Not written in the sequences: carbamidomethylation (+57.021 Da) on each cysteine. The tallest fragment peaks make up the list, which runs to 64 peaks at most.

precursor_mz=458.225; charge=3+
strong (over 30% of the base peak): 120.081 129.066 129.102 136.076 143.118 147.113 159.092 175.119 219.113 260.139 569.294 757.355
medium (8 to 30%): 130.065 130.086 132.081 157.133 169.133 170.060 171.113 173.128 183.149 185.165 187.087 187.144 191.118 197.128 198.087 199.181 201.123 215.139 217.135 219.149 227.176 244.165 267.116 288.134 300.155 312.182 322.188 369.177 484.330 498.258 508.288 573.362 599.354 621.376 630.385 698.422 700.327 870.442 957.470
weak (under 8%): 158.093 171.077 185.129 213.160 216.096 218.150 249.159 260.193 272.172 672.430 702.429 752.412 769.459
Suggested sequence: TWQSLGMAWHR
Conf.: confident, 99%
PTMs: none
Chemical formula: C62H89N19O15S
Calculated mass: 1371.6506 Da
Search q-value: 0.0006
Source protein: EPS8 signaling adaptor L3 (LOC107050775, A0A8V1AFP0)
Species: Gallus gallus
Observed mass: 1371.653 Da
Ions assigned: 158.093 -> y_1-NH3, 159.092 -> imm W, 175.119 -> y_1, 260.139 -> a_2, 288.134 -> b_2, 498.258 -> y_3, 569.294 -> y_4, 757.355 -> y_6, 870.442 -> y_7, 957.470 -> y_8

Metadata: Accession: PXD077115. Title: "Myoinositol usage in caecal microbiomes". Species of origin: Gallus gallus. The digestion used trypsin. Acquisition details: instrument Q Exactive HF, fragmentation HCD.